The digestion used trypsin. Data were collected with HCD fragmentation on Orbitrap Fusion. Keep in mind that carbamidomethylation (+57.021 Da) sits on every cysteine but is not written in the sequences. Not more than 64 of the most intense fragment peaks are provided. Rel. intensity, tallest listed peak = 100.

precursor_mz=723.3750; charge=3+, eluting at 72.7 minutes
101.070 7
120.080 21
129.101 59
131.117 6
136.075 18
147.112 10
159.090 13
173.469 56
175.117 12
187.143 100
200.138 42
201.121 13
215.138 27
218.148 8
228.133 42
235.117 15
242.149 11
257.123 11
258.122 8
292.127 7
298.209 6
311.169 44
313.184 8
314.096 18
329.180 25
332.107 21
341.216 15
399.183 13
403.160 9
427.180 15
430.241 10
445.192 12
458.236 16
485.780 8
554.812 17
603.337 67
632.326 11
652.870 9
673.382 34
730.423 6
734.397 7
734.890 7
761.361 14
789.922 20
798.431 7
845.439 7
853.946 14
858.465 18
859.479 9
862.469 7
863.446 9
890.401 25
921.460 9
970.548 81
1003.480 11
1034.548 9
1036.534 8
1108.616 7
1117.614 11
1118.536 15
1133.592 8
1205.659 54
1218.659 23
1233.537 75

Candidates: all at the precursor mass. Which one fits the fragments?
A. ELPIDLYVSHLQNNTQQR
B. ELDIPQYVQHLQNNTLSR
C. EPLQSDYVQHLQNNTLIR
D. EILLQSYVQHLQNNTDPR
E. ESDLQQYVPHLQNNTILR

E, sequence ESDLQQYVPHLQNNTILR. Matched b and y ions by option: 1 for A, 1 for B, 5 for C, 1 for D and 13 for E.

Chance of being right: 99%
Ion assignments:
mz,ion
603.337,y10++
1205.659,y10
311.169,internal NTI-H2O
329.180,internal NTI
332.107,b3
789.922,y13-NH3++
314.096,b3-H2O
136.075,immonium Y
858.465,y7
554.812,y9++
427.180,b4-H2O
853.946,y14-NH3++
175.117,y1
445.192,b4
652.870,y11++
798.431,y13++
734.397,y12++
862.469,y14++
1108.616,y9
101.070,immonium Q
730.423,y6